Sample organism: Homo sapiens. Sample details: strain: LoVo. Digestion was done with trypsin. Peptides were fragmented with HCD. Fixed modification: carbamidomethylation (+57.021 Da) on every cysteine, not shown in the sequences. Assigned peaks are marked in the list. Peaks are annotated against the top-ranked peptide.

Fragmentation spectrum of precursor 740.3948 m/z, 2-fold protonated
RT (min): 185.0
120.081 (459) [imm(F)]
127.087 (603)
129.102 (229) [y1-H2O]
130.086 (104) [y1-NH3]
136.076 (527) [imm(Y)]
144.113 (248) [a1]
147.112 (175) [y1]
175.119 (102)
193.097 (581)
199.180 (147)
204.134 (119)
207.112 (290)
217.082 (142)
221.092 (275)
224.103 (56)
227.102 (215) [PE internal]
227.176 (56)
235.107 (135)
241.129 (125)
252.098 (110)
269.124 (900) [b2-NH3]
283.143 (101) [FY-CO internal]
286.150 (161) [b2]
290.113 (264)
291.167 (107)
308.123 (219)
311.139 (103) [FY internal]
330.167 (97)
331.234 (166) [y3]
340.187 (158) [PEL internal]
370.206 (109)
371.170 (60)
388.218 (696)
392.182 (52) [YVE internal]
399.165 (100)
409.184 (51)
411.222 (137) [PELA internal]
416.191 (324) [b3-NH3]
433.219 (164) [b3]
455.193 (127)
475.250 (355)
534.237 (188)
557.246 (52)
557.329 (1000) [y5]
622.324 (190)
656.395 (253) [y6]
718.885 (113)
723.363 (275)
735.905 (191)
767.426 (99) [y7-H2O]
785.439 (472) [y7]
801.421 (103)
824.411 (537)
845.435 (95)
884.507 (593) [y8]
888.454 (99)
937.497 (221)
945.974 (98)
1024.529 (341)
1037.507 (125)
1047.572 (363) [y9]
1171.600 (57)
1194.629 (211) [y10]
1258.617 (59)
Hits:
1. (+43.01)-KNFYVEVPELAK (prob. 70%)
2. K(+43.01)NFYVEVPELAK (prob. 30%)
Positional isomers that this scan does not fully resolve.
From protein: Probable ATP-dependent RNA helicase DDX46 (DDX46, Q7L014) | Location: 333-344 | Organism: Homo sapiens